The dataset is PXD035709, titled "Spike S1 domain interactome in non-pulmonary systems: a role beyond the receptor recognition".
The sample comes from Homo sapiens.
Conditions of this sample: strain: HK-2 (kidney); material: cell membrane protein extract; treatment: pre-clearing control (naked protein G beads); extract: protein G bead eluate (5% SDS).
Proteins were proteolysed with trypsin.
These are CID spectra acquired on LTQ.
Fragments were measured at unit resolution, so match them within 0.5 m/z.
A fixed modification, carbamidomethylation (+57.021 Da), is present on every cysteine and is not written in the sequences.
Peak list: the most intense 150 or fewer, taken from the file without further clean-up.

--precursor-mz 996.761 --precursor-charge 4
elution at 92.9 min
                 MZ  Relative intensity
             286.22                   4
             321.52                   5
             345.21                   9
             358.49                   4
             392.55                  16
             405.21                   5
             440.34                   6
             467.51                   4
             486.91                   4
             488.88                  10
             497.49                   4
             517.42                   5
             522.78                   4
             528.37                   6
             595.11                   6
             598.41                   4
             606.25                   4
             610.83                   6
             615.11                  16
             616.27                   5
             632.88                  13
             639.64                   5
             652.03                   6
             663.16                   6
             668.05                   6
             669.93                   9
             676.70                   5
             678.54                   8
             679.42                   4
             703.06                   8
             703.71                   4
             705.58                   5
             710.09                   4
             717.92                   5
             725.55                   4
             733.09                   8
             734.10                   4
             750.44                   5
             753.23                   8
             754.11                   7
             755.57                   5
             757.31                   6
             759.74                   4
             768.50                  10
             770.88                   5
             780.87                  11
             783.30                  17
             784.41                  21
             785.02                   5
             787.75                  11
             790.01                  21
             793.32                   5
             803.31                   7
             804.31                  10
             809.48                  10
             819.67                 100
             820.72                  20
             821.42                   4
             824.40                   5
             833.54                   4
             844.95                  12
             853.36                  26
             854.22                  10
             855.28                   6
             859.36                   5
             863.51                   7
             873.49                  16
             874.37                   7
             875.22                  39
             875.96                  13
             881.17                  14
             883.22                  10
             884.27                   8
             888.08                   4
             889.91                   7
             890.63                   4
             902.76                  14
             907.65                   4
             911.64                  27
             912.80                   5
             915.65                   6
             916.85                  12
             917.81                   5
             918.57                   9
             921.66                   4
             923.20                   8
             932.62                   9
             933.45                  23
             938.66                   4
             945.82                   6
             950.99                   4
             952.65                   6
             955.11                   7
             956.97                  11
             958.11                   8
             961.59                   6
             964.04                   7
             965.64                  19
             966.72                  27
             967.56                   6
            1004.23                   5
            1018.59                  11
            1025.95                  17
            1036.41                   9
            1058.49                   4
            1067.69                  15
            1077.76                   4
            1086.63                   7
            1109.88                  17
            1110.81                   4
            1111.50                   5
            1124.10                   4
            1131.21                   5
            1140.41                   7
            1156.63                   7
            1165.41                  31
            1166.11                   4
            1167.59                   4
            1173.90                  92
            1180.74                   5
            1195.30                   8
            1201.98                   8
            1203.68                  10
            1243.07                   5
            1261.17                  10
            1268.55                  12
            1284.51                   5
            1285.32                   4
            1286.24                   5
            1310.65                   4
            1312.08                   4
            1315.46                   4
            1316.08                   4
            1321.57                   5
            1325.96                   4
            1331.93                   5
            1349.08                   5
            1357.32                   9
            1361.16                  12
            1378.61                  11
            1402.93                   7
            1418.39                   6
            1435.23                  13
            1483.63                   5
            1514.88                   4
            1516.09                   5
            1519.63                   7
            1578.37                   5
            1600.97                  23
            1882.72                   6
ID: RAQQEQLLLQKQ[+0.9840]LQQQQQQPPSQLCTAPASSHER
Probability correct: 10%
Other candidates: RAQQEQLLLQ[+0.9840]KQLQQQQQQPPSQLCTAPASSHER - 10%; RAQQEQLLLQKQLQQQQQQPPSQLCTAPASSHER isolated at M+1 - 10%; RAQQEQLLLQKQLQQQQQ[+0.9840]QPPSQLCTAPASSHER - 10%; none of these - 60%
Annotation (first sequence): 528.37 [y4]; 783.30 [y7]; 819.67 [y15^2]; 1203.68 [y21^2]; 790.01 [b13^2]; 1173.90 [b19^2]; 1378.61 [b23^2]; 1435.23 [b24^2]; 1165.41 [b19-18^2]; 615.11 [y5 or y11^2]